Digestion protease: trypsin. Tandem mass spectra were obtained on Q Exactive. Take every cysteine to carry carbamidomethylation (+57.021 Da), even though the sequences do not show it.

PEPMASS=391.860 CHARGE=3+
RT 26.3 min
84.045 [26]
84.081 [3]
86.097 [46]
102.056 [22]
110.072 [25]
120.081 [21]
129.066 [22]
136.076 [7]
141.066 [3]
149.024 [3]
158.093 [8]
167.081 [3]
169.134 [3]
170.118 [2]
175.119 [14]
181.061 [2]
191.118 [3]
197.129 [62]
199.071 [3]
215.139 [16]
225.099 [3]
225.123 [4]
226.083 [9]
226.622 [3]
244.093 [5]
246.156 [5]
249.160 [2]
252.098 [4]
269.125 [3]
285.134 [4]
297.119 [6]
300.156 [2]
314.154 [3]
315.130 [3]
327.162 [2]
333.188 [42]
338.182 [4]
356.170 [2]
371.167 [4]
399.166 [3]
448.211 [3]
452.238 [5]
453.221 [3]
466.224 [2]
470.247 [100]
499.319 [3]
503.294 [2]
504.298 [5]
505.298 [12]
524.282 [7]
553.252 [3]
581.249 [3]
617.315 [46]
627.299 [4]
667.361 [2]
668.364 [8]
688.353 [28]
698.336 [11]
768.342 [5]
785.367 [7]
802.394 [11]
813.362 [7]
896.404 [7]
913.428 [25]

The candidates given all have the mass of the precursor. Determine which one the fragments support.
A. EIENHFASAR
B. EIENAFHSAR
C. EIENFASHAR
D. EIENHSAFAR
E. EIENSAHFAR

B. Matched fragment ions of the b and y series: 6 for A, 8 for B, 6 for C, 5 for D and 5 for E.

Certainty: 0.99
Assignments: Imm-E-H2O (84.05); Imm-L/I (86.10); a1 (102.06); Imm-H (110.07); Imm-F (120.08); y1-NH3 (158.09); y1 (175.12); a2 (215.14); internal HS (225.10); b2-H2O (225.12); internal EN-H2O (226.08); y4-H2O^2+ (226.62); internal EN (244.09); y2 (246.16); internal FH (285.13); internal ENA-H2O (297.12); y5-H2O^2+ (300.16); internal ENA (315.13); y3 (333.19); internal AFH (356.17); y4-H2O (452.24); y4-NH3 (453.22); y8^2+ (466.22); y4 (470.25); y5 (617.32); y6 (688.35); y7-NH3 (785.37); y7 (802.39); y8-H2O (913.43)